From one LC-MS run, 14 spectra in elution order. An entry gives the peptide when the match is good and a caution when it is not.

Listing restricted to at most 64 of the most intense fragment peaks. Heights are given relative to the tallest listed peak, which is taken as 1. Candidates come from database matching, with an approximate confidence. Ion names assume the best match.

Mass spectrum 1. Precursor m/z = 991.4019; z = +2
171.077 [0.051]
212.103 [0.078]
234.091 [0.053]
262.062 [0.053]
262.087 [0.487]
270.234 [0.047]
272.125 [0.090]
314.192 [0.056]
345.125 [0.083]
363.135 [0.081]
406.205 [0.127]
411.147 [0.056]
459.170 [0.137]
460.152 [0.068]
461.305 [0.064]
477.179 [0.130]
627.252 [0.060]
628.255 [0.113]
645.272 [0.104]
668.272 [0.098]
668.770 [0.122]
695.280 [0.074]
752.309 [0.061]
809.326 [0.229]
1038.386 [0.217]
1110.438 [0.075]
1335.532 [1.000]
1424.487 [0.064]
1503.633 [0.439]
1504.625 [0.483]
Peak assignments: 406.21 (y4); 695.28 (y6); 809.33 (y7); 1038.39 (y10); 1335.53 (y13); 668.27 (y13^2); 1503.63 (y15); 752.31 (y15^2); 262.09 (b2); 363.14 (b3); 477.18 (b4); 645.27 (b6); 345.13 (b3-H2O); 459.17 (b4-H2O); 460.15 (b4-NH3); 627.25 (b6-H2O); 234.09 (a2); 212.10 (internal NP); 628.26 (b6-H2O isotope); 668.77 (y13^2 isotope); 1504.63 (y15 isotope)
Proposed sequence: TC[Carbamidomethyl]TNPAPEAGGDNC[Carbamidomethyl]EGSSR picked at isotope +2
Est. probability: 0.90
Modifications: carbamidomethylation on C2 and carbamidomethylation on C14

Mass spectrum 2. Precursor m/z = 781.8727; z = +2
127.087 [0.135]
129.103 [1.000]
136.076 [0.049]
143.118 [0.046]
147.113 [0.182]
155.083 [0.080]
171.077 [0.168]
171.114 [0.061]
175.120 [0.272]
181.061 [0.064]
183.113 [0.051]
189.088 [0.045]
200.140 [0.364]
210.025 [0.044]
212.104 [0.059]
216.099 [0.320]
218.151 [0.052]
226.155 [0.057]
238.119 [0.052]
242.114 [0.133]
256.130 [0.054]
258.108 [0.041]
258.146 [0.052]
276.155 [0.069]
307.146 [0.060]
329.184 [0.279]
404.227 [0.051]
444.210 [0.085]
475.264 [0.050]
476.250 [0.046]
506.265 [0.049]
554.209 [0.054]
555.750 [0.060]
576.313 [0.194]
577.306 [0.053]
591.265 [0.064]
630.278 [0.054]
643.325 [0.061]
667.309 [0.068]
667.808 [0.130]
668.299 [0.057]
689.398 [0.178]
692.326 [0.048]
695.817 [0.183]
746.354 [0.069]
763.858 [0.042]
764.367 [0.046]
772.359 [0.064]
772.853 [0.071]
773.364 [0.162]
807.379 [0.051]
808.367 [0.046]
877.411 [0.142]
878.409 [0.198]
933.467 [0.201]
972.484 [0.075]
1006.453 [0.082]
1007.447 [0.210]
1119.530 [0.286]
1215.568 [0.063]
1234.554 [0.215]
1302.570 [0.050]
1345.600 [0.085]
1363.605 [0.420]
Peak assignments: 175.12 (y1); 404.23 (y4); 475.26 (y5); 576.31 (y6); 689.40 (y7); 933.47 (y9); 1119.53 (y11); 1234.55 (y12); 1363.61 (y13); 746.35 (y14^2); 200.14 (b2); 329.18 (b3); 444.21 (b4); 630.28 (b6); 1345.60 (y13-H2O); 183.11 (b2-NH3); 773.36 (parent-NH3^2)
Proposed sequence: AKEN[Deamidated]GEEDITASAAR
Est. probability: 0.99
Modifications: deamidation on N4

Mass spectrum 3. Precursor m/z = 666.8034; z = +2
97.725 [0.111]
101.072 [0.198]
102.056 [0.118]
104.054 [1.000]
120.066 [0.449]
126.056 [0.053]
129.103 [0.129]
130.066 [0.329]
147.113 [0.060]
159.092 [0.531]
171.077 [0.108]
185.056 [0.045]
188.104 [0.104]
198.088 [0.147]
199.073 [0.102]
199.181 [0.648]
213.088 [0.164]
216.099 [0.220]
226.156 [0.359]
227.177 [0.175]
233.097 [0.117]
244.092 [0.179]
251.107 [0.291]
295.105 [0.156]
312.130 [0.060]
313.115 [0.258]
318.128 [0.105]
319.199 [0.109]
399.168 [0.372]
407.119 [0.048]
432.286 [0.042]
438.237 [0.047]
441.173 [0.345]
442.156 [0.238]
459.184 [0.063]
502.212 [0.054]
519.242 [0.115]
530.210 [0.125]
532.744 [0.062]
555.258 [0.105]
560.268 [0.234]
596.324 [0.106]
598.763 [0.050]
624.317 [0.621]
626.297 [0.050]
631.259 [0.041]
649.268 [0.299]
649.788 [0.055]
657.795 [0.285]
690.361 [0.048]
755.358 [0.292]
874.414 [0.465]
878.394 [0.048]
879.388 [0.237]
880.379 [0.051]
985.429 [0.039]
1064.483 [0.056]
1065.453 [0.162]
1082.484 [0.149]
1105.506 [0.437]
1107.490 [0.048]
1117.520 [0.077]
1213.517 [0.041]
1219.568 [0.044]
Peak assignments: 120.07 (y1); 251.11 (y2); 649.27 (y5); 874.41 (y7); 216.10 (b2); 459.18 (b4); 1082.48 (b9); 102.06 (y1-H2O); 233.10 (y2-H2O); 631.26 (y5-H2O); 198.09 (b2-H2O); 199.07 (b2-NH3); 312.13 (b3-H2O); 313.12 (b3-NH3); 441.17 (b4-H2O); 442.16 (b4-NH3); 878.39 (b8-H2O); 879.39 (b8-NH3); 1064.48 (b9-H2O); 532.74 (b9-H2O^2); 598.76 (b10-NH3^2); 101.07 (a1); 188.10 (a2); 657.80 (parent-H2O^2); 213.09 (internal PD); 226.16 (internal PK); 244.09 (internal NE); 318.13 (internal WM); 399.17 (internal PDW); 438.24 (internal PKPD); 530.21 (internal PDWM); 624.32 (internal PKPDW); 755.36 (internal PKPDWM); 104.05 (Imm-M); 159.09 (Imm-W)
Proposed sequence: QSNEPKPDWMT
Est. probability: 0.99
Modifications: none; Specificity: one end was not made by the enzyme

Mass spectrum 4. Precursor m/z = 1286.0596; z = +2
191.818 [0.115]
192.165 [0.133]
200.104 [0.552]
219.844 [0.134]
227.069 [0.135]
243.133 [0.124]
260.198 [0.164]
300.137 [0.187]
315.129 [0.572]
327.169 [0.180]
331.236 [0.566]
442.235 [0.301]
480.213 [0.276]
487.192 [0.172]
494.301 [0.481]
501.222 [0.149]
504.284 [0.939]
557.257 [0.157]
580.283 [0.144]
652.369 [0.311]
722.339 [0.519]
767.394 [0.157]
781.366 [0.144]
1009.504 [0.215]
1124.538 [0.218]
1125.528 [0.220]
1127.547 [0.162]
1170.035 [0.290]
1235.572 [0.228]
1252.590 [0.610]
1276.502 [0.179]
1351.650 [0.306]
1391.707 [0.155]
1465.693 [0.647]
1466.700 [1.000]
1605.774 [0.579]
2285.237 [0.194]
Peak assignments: 260.20 (y2); 331.24 (y3); 494.30 (y4); 652.37 (y6); 767.39 (y7); 1009.50 (y9); 1124.54 (y10); 1252.59 (y11); 1351.65 (y12); 1465.69 (y13); 487.19 (b5); 1235.57 (y11-NH3); 327.17 (internal PTQ); 1466.70 (y13 isotope)
Proposed sequence: C[Carbamidomethyl]AGPTQDC[Carbamidomethyl]DVNVQDNQDGTYAIK picked at isotope +2
Est. probability: 0.90
Modifications: carbamidomethylation on C1 and carbamidomethylation on C8

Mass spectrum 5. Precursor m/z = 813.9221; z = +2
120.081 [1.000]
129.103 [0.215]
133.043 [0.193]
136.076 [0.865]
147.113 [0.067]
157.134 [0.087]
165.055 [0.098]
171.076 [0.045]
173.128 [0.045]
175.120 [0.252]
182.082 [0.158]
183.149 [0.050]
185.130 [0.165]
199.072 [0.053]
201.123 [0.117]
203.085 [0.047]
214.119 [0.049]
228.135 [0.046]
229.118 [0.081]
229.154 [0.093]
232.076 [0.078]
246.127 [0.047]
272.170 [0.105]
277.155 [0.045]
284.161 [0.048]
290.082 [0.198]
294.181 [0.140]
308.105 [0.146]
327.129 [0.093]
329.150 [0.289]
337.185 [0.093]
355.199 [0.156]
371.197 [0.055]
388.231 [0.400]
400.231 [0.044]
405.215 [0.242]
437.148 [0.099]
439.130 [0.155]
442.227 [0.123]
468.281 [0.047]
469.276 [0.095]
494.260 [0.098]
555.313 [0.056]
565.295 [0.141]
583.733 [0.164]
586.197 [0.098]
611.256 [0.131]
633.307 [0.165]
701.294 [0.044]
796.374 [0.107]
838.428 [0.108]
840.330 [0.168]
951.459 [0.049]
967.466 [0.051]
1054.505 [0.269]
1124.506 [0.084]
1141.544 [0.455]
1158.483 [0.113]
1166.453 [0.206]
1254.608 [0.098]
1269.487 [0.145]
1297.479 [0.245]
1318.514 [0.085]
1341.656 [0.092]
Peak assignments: 147.11 (y1); 294.18 (y2); 494.26 (y4); 565.30 (y5); 838.43 (y8); 967.47 (y9); 1054.51 (y10); 1141.54 (y11); 1254.61 (y12); 1341.66 (y13); 185.13 (b2); 129.10 (y1-H2O); 277.16 (y2-NH3); 405.22 (y3-H2O); 1124.51 (y11-NH3); 355.20 (b4-H2O); 468.28 (b5-H2O); 555.31 (b6-H2O); 157.13 (a2); 214.12 (internal AAA); 120.08 (Imm-F)
Proposed sequence: LATSLSSETTAAAEFK
Est. probability: 0.99
Modifications: none; Specificity: one end was not made by the enzyme

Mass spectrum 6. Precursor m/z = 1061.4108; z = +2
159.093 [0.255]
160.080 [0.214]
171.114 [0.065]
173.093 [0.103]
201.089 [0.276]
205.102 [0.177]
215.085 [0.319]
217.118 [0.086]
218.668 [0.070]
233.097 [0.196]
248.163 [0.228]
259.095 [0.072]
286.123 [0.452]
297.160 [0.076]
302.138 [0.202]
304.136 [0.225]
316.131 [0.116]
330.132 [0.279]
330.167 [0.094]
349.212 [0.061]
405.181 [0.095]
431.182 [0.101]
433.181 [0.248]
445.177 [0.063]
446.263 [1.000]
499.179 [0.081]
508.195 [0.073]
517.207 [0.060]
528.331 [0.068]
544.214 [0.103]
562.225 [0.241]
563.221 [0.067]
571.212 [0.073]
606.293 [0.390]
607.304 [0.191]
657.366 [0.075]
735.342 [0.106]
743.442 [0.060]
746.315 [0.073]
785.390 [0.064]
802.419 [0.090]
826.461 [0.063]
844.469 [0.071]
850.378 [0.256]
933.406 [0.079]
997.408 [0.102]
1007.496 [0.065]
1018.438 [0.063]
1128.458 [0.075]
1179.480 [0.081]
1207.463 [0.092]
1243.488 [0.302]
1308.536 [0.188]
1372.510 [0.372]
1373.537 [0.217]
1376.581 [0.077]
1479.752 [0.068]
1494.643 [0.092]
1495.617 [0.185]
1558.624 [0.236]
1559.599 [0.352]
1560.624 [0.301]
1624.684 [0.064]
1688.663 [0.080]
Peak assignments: 248.16 (y2); 349.21 (y3); 446.26 (y4); 606.29 (y5); 735.34 (y6); 850.38 (y7); 997.41 (y8); 1128.46 (y9); 1243.49 (y10); 1372.51 (y11); 1558.62 (y12); 233.10 (b2); 304.14 (b3); 433.18 (b4); 562.23 (b5); 933.41 (y8-CH4SO); 1179.48 (y10-CH4SO); 215.09 (b2-H2O); 286.12 (b3-H2O); 544.21 (b5-H2O); 205.10 (a2); 405.18 (a4); 173.09 (internal TA); 201.09 (internal AE); 259.10 (internal EE); 302.14 (internal TAE); 316.13 (internal EW); 330.13 (internal AEE); 431.18 (internal TAEE); 445.18 (internal EEW); 159.09 (Imm-W)
Proposed sequence: MTAEEWEDMM[Oxidation]DEC[Carbamidomethyl]PTTK picked at isotope +2
Est. probability: 0.95
Modifications: oxidation on M10 and carbamidomethylation on C13

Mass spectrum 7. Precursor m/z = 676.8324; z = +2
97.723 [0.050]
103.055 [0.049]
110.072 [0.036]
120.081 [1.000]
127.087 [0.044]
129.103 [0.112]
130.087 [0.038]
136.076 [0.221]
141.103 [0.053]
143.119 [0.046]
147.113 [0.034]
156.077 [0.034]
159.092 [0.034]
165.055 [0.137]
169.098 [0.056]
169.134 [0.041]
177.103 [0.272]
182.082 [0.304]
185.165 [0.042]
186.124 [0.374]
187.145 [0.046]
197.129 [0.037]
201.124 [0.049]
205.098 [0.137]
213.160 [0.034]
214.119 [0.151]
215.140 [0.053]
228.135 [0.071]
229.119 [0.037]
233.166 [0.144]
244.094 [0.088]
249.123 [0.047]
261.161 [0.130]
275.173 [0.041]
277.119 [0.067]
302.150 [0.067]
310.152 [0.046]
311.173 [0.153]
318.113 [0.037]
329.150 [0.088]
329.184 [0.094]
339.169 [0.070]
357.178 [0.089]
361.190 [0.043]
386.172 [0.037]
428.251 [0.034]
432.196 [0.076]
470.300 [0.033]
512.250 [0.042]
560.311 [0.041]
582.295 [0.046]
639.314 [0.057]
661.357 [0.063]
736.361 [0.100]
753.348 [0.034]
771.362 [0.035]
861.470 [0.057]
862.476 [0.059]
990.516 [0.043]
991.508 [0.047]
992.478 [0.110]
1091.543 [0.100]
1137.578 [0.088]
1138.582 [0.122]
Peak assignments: 182.08 (y1); 329.15 (y2); 386.17 (y3); 582.30 (y5); 639.31 (y6); 244.09 (b3); 357.18 (b4); 771.36 (b9); 339.17 (b4-H2O); 329.18 (a4); 228.14 (internal GGI); 311.17 (internal GPVG); 120.08 (Imm-F); 136.08 (Imm-Y)
Proposed sequence: EGGIVSGNGPVGFY
Est. probability: 0.99
Modifications: none; Specificity: one end was not made by the enzyme

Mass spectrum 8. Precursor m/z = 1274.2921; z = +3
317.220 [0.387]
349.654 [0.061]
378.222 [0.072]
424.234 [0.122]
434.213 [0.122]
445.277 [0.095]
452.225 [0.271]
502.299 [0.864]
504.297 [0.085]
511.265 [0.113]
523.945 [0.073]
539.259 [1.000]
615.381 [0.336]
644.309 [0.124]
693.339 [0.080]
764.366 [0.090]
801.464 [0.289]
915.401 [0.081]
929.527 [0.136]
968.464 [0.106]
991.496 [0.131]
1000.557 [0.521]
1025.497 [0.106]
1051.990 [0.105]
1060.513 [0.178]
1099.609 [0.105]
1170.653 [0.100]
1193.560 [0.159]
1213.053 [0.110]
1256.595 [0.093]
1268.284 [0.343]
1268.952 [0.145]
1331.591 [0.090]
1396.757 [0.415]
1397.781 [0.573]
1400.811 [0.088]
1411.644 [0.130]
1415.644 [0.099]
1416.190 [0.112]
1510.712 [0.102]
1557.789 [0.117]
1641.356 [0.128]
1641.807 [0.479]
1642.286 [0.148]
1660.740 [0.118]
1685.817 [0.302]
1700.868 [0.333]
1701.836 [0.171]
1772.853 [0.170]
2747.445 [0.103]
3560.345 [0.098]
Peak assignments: 317.22 (y3); 445.28 (y4); 502.30 (y5); 615.38 (y6); 801.46 (y7); 929.53 (y8); 1000.56 (y9); 1099.61 (y10); 1170.65 (y11); 1396.76 (y13); 1700.87 (y16); 1415.64 (y27^2); 1641.81 (y32^2); 452.23 (b5); 539.26 (b6); 764.37 (b8); 991.50 (b11); 1193.56 (b13); 968.46 (b20^2); 1025.50 (b21^2); 1213.05 (b25^2); 1510.71 (b31^2); 434.21 (b5-H2O); 1060.51 (b12-H2O); 1051.99 (b22-H2O^2); 424.23 (a5); 511.27 (a6); 1268.28 (parent-H2O^3)
Proposed sequence: GGLSHSPQAGVSDKEGEN[Deamidated]LANAGSC[Carbamidomethyl]PEAVAQWIGQLGK
Est. probability: 0.45
Close rivals: GGLSHSPQAGVSDKEGENLANAGSC[Carbamidomethyl]PEAVAQWIGQLGK picked at isotope +1 (confidence 0.20); GGLSHSPQAGVSDKEGENLAN[Deamidated]AGSC[Carbamidomethyl]PEAVAQWIGQLGK (confidence 0.05)

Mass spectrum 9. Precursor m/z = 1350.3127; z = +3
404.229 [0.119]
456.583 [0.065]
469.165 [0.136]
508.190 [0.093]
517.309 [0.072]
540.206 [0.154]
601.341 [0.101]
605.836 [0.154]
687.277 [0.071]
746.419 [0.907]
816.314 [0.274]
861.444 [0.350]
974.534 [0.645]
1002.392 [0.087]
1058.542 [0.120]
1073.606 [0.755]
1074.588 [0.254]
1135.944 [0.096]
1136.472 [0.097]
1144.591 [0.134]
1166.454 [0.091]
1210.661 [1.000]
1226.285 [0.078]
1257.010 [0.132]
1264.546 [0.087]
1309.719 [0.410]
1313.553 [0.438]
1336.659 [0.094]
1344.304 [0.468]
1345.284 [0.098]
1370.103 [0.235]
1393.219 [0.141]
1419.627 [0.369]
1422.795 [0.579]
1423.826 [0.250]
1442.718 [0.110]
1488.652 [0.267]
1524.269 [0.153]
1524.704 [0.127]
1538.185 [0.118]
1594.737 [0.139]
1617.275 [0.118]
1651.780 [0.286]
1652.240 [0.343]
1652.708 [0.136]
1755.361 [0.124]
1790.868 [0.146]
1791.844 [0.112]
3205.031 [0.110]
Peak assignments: 404.23 (y3); 517.31 (y4); 746.42 (y7); 861.44 (y8); 974.53 (y9); 1073.61 (y10); 1210.66 (y11); 605.84 (y11^2); 1309.72 (y12); 1422.80 (y13); 1144.59 (y20^2); 1442.72 (y25^2); 1524.27 (y26^2); 1617.28 (y27^2); 1755.36 (y29^2); 1790.87 (y30^2); 469.17 (b4); 540.21 (b5); 687.28 (b6); 816.31 (b7); 1002.39 (b8); 1264.55 (b10); 1488.65 (b24^2); 1538.19 (b25^2); 1594.74 (b26^2); 1652.24 (b27^2); 1344.30 (parent-H2O^3)
Proposed sequence: HSEDAFEWYVNN[Deamidated]MHHEEDELILVHVLDSAAIQTR
Est. probability: 0.25
Close rivals: HSEDAFEWYVN[Deamidated]NMHHEEDELILVHVLDSAAIQTR (confidence 0.20); HSEDAFEWYVNNMHHEEDELILVHVLDSAAIQTR picked at isotope +1 (confidence 0.15)

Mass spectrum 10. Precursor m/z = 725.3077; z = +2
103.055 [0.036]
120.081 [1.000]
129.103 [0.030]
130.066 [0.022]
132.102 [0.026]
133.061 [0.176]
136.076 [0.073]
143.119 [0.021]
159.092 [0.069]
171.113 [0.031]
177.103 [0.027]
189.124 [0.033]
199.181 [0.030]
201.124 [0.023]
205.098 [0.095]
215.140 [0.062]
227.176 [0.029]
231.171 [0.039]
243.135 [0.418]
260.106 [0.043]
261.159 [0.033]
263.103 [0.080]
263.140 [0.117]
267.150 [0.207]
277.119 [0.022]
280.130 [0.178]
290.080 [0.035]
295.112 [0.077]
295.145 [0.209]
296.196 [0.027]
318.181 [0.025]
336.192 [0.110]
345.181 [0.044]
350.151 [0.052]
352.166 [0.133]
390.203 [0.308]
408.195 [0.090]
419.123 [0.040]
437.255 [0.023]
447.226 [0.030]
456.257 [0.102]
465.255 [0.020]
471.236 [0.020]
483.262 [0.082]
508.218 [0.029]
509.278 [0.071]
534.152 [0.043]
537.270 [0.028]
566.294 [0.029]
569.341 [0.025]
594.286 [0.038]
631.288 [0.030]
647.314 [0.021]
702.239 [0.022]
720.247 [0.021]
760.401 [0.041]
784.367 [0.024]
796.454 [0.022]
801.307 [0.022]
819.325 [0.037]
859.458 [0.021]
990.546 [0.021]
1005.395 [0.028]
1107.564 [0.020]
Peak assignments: 133.06 (y1); 280.13 (y2); 631.29 (y5); 260.11 (b2); 720.25 (b6); 819.33 (b7); 263.10 (y2-NH3); 702.24 (b6-H2O); 801.31 (b7-H2O); 1005.40 (b9-H2O); 352.17 (internal FGF); 419.12 (internal C[Carbamidomethyl]EE); 534.15 (internal C[Carbamidomethyl]EED); 120.08 (Imm-F)
Proposed sequence: VC[Carbamidomethyl]EEDSVFGFFN
Est. probability: 0.80

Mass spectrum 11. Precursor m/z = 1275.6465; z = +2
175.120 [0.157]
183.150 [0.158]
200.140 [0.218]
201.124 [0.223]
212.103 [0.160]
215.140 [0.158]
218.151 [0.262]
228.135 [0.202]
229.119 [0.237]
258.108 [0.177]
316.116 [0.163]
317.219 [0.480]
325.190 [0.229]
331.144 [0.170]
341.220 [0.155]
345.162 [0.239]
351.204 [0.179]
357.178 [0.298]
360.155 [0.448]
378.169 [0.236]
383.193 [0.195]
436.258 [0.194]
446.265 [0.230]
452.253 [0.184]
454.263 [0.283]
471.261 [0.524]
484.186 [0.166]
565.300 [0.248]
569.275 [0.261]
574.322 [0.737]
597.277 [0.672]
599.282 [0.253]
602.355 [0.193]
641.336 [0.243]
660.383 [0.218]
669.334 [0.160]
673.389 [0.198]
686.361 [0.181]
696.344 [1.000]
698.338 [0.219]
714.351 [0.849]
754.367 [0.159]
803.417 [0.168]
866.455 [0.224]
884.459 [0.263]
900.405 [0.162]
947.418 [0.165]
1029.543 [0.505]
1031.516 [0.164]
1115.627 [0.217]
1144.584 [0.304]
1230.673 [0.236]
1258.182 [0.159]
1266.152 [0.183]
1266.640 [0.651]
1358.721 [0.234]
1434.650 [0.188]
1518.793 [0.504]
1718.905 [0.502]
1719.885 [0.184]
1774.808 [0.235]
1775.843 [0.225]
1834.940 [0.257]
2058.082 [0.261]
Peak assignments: 218.15 (y2); 317.22 (y3); 446.27 (y4); 574.32 (y5); 673.39 (y6); 1115.63 (y10); 1230.67 (y11); 1518.79 (y13); 1718.91 (y15); 1434.65 (b13); 200.14 (y2-H2O); 201.12 (y2-NH3); 698.34 (b7-H2O); 900.41 (b9-H2O); 1266.15 (parent-H2O^2); 1266.64 (parent-NH3^2); 316.12 (internal DEA); 341.22 (internal LVQ); 357.18 (internal VQE)
Proposed sequence: STLDEAVDSLC[Carbamidomethyl]KDESLLVQEVAK picked at isotope +1
Est. probability: 0.90
Modifications: carbamidomethylation on C11

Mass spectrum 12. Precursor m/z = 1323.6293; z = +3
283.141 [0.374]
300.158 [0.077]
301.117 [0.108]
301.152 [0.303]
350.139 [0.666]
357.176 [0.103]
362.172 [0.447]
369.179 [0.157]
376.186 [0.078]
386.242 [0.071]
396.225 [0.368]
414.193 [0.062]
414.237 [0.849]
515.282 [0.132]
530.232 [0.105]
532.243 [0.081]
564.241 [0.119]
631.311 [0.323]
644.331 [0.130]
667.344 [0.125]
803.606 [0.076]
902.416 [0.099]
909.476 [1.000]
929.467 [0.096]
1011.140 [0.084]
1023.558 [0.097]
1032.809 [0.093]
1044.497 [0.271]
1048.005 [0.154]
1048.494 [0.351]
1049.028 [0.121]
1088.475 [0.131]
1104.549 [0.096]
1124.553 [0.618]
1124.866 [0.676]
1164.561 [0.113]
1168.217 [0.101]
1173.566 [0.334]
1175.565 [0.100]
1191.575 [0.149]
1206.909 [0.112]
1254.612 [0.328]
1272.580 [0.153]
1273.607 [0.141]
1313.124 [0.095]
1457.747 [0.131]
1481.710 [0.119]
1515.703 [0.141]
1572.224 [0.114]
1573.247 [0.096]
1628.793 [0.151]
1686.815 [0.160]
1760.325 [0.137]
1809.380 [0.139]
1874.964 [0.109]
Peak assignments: 350.14 (y3); 301.15 (b3); 414.24 (b4); 515.28 (b5); 644.33 (b6); 902.42 (b8); 1088.48 (b10); 1272.58 (b12); 1048.01 (b20^2); 1254.61 (b24^2); 1515.70 (b28^2); 1572.22 (b29^2); 1628.79 (b30^2); 1809.38 (b33^2); 1048.49 (y9-H2O); 283.14 (b3-H2O); 396.23 (b4-H2O); 386.24 (a4); 300.16 (internal DAI); 362.17 (internal DFV); 376.19 (internal IDF)
Proposed sequence: GDKITEEEADAILAGHEDTVKGEVDYN[Deamidated]ELIDFVMAE picked at isotope +2
Est. probability: 0.85
Modifications: deamidation on N27

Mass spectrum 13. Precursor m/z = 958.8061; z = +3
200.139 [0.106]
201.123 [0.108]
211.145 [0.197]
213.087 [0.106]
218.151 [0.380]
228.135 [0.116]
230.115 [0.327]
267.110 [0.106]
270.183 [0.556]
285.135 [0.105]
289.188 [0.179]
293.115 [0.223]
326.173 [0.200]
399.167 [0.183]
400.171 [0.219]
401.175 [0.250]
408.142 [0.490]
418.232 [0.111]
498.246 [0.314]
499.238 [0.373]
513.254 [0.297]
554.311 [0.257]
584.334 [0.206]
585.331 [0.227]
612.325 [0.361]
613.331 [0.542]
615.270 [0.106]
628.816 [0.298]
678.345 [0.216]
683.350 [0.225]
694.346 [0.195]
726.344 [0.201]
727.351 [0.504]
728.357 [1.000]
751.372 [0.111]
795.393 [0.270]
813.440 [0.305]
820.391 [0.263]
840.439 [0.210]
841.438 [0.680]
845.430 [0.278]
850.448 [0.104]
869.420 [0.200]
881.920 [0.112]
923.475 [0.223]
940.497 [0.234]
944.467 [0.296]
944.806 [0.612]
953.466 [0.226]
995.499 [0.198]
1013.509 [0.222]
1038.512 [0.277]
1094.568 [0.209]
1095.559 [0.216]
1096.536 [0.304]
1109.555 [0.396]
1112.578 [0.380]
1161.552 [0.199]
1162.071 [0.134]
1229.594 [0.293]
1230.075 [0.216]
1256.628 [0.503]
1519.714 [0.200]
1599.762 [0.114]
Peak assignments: 218.15 (y2); 289.19 (y3); 418.23 (y4); 694.35 (y6); 795.39 (y7); 1038.51 (y9); 1109.56 (y10); 1256.63 (y11); 628.82 (y11^2); 678.35 (y12^2); 1599.76 (y14); 881.92 (y15^2); 1096.54 (y19^2); 1229.59 (y21^2); 270.18 (b2); 554.31 (b4); 683.35 (b5); 1013.51 (b8); 1112.58 (b9); 1519.71 (b12); 200.14 (y2-H2O); 201.12 (y2-NH3); 727.35 (y13-NH3^2); 995.50 (b8-H2O); 1094.57 (b9-H2O); 1095.56 (b9-NH3); 230.12 (internal TQ); 267.11 (internal HE); 285.14 (internal FH); 293.12 (internal YE); 408.14 (internal YED)
Proposed sequence: [Carbamyl]-LLFHETQTVYEDVFADKTFEEAAK
Est. probability: 0.70

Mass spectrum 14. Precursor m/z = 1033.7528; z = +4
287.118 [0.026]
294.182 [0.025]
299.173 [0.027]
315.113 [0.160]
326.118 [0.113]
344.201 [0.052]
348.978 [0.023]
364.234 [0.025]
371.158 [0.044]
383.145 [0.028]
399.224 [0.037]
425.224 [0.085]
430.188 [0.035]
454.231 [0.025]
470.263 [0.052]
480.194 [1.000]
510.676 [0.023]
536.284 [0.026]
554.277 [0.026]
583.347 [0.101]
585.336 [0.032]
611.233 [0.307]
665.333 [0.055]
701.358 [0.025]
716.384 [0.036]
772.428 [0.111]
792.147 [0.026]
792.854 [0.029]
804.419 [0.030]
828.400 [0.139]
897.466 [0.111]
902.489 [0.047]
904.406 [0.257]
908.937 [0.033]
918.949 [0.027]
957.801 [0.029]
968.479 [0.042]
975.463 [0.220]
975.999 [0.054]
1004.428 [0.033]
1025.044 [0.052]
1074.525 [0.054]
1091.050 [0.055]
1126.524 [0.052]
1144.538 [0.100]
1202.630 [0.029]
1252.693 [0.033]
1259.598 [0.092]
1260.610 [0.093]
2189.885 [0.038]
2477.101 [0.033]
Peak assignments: 536.28 (y4); 665.33 (y5); 828.40 (y6); 975.46 (y7); 1074.53 (y8); 1259.60 (y10); 364.23 (b3); 804.42 (b15^2); 918.95 (b17^2); 1260.61 (y10 isotope)
Proposed sequence: HLLASLGDKLSDEEVDNLMVGFEDNQGQVFYEDFVR picked at isotope +3
Est. probability: 0.65
Close rivals: HLLASLGDKLSDEEVDN[Deamidated]LMVGFEDNQGQVFYEDFVR picked at isotope +2 (confidence 0.20)

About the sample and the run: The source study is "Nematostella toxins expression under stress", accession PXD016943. The origin of the sample is Nematostella vectensis. Sample details: material: whole polyps (3 females pooled); strain: North Carolina population; treatment: control (20 °C, normal conditions). Digest: trypsin. Instrument: Q Exactive; fragmentation: HCD.